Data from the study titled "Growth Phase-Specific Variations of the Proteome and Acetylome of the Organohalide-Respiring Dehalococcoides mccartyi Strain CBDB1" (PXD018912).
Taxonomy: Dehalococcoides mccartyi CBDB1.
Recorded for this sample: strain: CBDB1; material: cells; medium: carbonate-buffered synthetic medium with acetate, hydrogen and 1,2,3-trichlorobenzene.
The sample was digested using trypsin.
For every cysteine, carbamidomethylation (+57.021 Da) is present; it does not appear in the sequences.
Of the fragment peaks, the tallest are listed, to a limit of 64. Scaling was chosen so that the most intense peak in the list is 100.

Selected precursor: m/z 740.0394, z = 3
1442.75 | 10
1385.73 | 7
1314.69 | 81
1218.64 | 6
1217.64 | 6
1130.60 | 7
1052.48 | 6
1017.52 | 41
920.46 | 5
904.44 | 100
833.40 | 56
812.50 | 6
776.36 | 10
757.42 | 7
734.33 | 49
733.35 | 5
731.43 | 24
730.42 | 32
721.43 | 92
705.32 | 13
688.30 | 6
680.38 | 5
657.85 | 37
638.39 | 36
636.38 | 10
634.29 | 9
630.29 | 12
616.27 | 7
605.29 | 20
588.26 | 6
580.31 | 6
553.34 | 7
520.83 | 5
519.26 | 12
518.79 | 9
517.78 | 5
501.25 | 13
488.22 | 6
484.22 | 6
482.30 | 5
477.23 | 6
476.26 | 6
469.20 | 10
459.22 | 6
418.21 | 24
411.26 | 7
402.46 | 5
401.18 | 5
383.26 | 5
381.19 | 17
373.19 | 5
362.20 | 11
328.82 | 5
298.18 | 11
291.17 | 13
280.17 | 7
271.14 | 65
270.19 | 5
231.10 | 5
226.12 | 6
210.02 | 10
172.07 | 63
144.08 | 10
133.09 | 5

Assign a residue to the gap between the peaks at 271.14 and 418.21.
The gap comes to 147.07. The residue that fits is phenylalanine (F), residue mass 147.07.

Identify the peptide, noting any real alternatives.
1. [Carbamyl]-QVFTEGAGAPSLIAVEQDASGK - fairly confident

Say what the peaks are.
a1 at 144.08, b1 at 172.07, GAP internal at 226.12, TE internal at 231.10, b2 at 271.14, PSL-H2O internal at 280.17, y3 at 291.17, PSL internal at 298.18, y4 at 362.20, b3-NH3 at 401.18, PSLI internal at 411.26, b3 at 418.21, y5-H2O at 459.22, y5 at 477.23, PSLIA internal at 482.30, b4-H2O at 501.25, b4 at 519.26, y6-NH3 at 588.26, y6 at 605.29, b5-H2O at 630.29, y13^2 at 657.85, b6-NH3 at 688.30, b6 at 705.32, y7 at 734.33, b7 at 776.36, y8 at 833.40, y9 at 904.44, y10 at 1017.52, y11 at 1130.60, y12 at 1217.64, y12 13C at 1218.64, y15 at 1442.75

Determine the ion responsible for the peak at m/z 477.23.
The ion y5 gives the peak at m/z 477.23; it corresponds to the last 5 residues (DASGK), charge 1+.

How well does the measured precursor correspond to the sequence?
The theoretical value, m/z 740.0377, yields a relative error of +2.3 ppm.

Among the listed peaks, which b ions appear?
b1, b2, b3, b4, b6 and b7.

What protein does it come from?
Ketol-acid reductoisomerase (NADP(+)) (ilvC, Q3ZXI2), residues 139 to 160.